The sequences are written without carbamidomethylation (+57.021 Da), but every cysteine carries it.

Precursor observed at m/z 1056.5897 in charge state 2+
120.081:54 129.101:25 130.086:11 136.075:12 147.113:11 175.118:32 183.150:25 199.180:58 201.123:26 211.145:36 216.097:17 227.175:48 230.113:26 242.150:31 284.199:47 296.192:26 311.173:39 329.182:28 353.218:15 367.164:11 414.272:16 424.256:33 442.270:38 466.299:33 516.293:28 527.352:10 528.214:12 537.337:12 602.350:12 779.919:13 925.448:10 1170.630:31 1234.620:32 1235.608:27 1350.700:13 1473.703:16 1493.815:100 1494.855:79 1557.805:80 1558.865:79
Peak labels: 175.118: y1 +R, 1234.620: y10, 1557.805: y13 +PLL, 227.175: b2 +LL, 284.199: b3 +G, 442.270: b5 +AS, 424.256: b5-H2O, 537.337: b6-H2O, 199.180: a2, 414.272: a5, 216.097: internal-GAS, 242.150: internal-LGA, 329.182: internal-LGAS
Possible identities: {"LLGASLPLLSDEQLQLVM[Oxidation]R": 0.90}
Modified residues: oxidation on M18
Elemental formula: C93H162N24O29S
Calculated monoisotopic mass: 2111.1660 Da
Precursor mass error: -0.6 ppm
Organism: Rattus norvegicus
Residues the ladder does not order: A4-S5, P7-L9, S10-M18

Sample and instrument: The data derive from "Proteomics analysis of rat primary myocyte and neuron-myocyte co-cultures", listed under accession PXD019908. The specimen is from Rattus norvegicus. Recorded for this sample: material: neonatal cardiomyocyte and sympathetic neuron co-culture cells; treatment: co-culture with sympathetic stellate neurons. Proteolytic enzyme: trypsin. The instrument used was Q Exactive.